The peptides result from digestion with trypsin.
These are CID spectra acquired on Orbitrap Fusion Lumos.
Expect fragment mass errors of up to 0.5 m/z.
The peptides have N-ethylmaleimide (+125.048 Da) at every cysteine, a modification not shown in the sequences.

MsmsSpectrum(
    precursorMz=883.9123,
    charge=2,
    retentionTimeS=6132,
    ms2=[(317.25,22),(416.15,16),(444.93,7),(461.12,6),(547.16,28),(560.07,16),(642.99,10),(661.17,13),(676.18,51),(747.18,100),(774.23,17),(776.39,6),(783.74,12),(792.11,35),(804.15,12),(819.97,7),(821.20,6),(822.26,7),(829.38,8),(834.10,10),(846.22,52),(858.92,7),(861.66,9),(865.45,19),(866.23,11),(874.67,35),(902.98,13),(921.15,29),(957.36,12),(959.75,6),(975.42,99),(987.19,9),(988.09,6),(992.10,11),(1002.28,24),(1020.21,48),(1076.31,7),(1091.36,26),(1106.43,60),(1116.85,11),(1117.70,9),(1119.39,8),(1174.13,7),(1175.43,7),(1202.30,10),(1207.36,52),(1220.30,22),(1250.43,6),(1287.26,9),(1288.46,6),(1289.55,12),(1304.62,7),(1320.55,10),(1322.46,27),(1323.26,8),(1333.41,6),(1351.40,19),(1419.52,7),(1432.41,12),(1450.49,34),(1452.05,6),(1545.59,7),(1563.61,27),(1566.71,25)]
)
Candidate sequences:
* VTDEDTMEVAEMVLGK - confident
Modified residues: none
Formula: C73H123N17O29S2
Error: -0.8 ppm
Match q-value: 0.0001
Residues the ladder does not order: D3-E4, G15-K16
Assigned peaks: 747.18 (y7) | 975.42 (y9) | 1106.43 (y10) | 846.22 (y8) | 1207.36 (y11) | 676.18 (y6) | 1020.21 (b9) | 874.67 (prec-H2O²⁺) | 792.11 (b7) | 1450.49 (b13) | 921.15 (b8) | 547.16 (y5) | 1563.61 (b14) | 1322.46 (y12) | 1091.36 (b10) | 1566.71 (y14) | 1002.28 (b9-H2O) | 1220.30 (b11) | 317.25 (y3) | 1351.40 (b12) | 774.23 (b7-H2O) | 560.07 (b5) | 416.15 (y4) | 661.17 (b6) | 1432.41 (b13-H2O) | 783.74 (y14²⁺) | 957.36 (y9-H2O) | 834.10 (y15²⁺) | 642.99 (b6-H2O) | 1202.30 (b11-H2O) | 829.38 (y8-NH3) | 1323.26 (y12 iso1) | 1304.62 (y12-H2O) | 444.93 (b4) | 1545.59 (b14-H2O) | 1333.41 (b12-H2O)